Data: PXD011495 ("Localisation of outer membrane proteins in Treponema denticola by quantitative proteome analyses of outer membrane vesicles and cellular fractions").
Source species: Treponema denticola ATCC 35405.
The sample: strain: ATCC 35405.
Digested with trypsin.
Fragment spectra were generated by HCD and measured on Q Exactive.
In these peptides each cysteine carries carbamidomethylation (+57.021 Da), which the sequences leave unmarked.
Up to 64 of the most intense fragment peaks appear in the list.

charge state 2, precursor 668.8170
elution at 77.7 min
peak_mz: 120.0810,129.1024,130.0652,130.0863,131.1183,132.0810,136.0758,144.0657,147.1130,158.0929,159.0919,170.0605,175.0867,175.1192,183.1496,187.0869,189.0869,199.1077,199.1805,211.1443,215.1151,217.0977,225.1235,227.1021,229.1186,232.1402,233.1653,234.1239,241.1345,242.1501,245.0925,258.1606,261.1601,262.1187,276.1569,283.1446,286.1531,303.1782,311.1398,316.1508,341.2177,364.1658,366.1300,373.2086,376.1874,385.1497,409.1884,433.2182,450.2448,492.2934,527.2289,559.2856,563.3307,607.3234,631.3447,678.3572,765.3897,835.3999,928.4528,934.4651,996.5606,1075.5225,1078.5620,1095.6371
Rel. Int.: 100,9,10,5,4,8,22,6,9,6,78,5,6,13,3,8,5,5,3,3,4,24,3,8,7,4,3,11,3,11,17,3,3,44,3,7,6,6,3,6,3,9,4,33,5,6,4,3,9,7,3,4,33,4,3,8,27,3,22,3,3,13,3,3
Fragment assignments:
120.08	imm F
262.12	b2
563.33	y5
765.39	y7
136.08	imm Y
928.45	y8
245.09	b2-NH3
1075.52	y9
175.12	y1
234.12	a2
450.24	y4
678.36	y6
283.14	internal-FY-CO
229.12	internal-DL
286.15	y3-NH3
303.18	y3
316.15	internal-SDL
158.09	y1-NH3
376.19	internal-DLF
215.12	y2-NH3
232.14	y2
366.13	internal-YSD
409.19	b3
233.17	internal-LF-CO
261.16	internal-LF
311.14	internal-FY
433.22	y4-NH3
Best hit: FNFYSDLFAGR (90%)
Mods: none | Elemental formula: C64H85N15O17 | Monoisotopic mass: 1335.6248 Da | Precursor mass error: -4.0 ppm | Intensity explained: 56% | Bond coverage: 9 of 10 | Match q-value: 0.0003 | Organism: Treponema denticola | Observed mass: 1335.619 Da